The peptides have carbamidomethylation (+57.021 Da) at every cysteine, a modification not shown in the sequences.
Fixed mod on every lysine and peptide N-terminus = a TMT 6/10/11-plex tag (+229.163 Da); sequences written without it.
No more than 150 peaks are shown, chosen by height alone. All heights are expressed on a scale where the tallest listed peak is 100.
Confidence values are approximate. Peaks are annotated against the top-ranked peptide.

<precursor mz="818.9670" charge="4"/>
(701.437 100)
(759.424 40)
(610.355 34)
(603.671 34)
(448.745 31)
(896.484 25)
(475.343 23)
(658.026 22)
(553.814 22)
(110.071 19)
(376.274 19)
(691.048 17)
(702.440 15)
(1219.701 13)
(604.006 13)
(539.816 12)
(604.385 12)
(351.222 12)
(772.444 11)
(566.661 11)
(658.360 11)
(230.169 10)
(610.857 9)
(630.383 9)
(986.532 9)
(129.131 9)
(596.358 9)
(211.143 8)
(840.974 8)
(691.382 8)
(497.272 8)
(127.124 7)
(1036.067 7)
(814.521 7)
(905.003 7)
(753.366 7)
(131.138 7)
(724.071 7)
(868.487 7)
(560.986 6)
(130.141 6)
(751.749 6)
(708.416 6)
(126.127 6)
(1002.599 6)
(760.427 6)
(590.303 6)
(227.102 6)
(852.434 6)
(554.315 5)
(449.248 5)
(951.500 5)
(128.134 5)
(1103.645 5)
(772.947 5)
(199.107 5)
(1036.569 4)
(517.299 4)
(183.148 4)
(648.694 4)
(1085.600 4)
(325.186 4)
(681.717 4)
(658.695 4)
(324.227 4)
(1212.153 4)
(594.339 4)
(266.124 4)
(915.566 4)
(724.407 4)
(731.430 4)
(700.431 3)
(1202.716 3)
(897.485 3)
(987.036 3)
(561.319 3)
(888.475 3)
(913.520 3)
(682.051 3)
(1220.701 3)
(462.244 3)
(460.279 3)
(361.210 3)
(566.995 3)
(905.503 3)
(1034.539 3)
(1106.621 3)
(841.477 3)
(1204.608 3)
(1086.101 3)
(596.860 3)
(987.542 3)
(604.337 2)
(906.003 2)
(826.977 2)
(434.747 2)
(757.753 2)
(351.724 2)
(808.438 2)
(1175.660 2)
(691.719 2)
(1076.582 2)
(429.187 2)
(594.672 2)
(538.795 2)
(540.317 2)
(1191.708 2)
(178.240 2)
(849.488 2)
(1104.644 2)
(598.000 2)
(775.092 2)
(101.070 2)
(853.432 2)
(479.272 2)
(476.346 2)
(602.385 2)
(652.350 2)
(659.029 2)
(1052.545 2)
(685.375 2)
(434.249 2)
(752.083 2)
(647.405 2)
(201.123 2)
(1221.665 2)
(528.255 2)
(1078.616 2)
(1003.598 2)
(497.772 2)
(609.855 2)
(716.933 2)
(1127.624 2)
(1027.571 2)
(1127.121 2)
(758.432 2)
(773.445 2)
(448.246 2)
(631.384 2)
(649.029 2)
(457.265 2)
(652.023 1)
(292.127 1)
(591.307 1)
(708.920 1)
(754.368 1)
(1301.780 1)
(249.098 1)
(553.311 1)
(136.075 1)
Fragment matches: 376.27 (y(1)) | 475.34 (y(2)) | 604.39 (y(3)) | 701.44 (y(4)) | 351.22 (y(4)++) | 814.52 (y(5)) | 915.57 (y(6)) | 1002.60 (y(7)) | 1103.65 (y(8)) | 1202.72 (y(9)) | 1301.78 (y(10)) | 1027.57 (y(16)++) | 361.21 (b(1)) | 460.28 (b(2)) | 517.30 (b(3)) | 630.38 (b(4)) | 759.42 (b(5)) | 896.48 (b(6)) | 448.75 (b(6)++) | 497.27 (b(7)++) | 1106.62 (b(8)) | 553.81 (b(8)++) | 1219.70 (b(9)) | 610.36 (b(9)++) | 708.42 (b(11)++) | 772.44 (b(12)++) | 840.97 (b(13)++) | 560.99 (b(13)+++) | 905.00 (b(14)++) | 603.67 (b(14)+++) | 986.53 (b(15)++) | 658.03 (b(15)+++) | 1036.07 (b(16)++) | 691.05 (b(16)+++) | 1085.60 (b(17)++) | 724.07 (b(17)+++) | 757.75 (b(18)+++) | 1127.12 (b(18)-H2O++) | 602.39 (a(4)) | 731.43 (a(5)) | 868.49 (a(6)) | 1191.71 (a(9)) | 183.15 (int. PL-CO) | 199.11 (int. PE-CO) | 201.12 (int. VT) | 211.14 (int. PL) | 227.10 (int. PE) | 266.12 (int. QH) | 292.13 (int. QY) | 324.23 (int. PLI) | 325.19 (int. PVQ) | 429.19 (int. HQY) | 462.24 (int. PVQH) | 528.26 (int. HQYV) | 590.30 (int. PVQHQ) | 753.37 (int. PVQHQY) | 101.07 (imm. Q) | 110.07 (imm. H) | 136.08 (imm. Y) | 230.17 (tag ion) | 126.13 (reporter ion) | 127.12 (reporter ion) | 128.13 (reporter ion) | 129.13 (reporter ion) | 130.14 (reporter ion) | 131.14 (reporter ion) | 351.72 (y(4)++ isotope) | 449.25 (b(6)++ isotope) | 476.35 (y(2) isotope) | 497.77 (b(7)++ isotope) | 554.32 (b(8)++ isotope) | 561.32 (b(13)+++ isotope) | 591.31 (int. PVQHQ isotope) | 604.01 (b(14)+++ isotope) | 604.34 (b(14)+++ 2nd isotope) | 610.86 (b(9)++ isotope) | 631.38 (b(4) isotope) | 658.36 (b(15)+++ isotope) | 658.70 (b(15)+++ 2nd isotope) | 659.03 (b(15)+++ 3rd isotope) | 691.38 (b(16)+++ isotope) | 691.72 (b(16)+++ 2nd isotope) | 702.44 (y(4) isotope) | 708.92 (b(11)++ isotope) | 724.41 (b(17)+++ isotope) | 754.37 (int. PVQHQY isotope) | 760.43 (b(5) isotope) | 772.95 (b(12)++ isotope) | 773.45 (b(12)++ 2nd isotope) | 841.48 (b(13)++ isotope) | 897.49 (b(6) isotope) | 905.50 (b(14)++ isotope) | 906.00 (b(14)++ 2nd isotope) | 987.04 (b(15)++ isotope) | 987.54 (b(15)++ 2nd isotope) | 1003.60 (y(7) isotope) | 1036.57 (b(16)++ isotope) | 1086.10 (b(17)++ isotope) | 1104.64 (y(8) isotope) | 1127.62 (b(18)-H2O++ isotope) | 1220.70 (b(9) isotope)
Peptide matches: {"MVGLEHPLIPVQHQYVVTSTIPEVK": "very strong, 99%"}
Elemental formula: C145[13C]8H248N34[15N]2O40S
Error: -0.6 ppm
From protein: Dimethylglycine dehydrogenase (DMGDH, A0ABI7YBQ1)
Observed mass: 3271.839 Da
Stretches of unproven order: P10-V11

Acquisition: The origin of the sample is Felis catus. The sample: material: kidney cortex. Enzymatic digestion was performed using trypsin. The mass spectrometer used for acquisition was Orbitrap Fusion Lumos.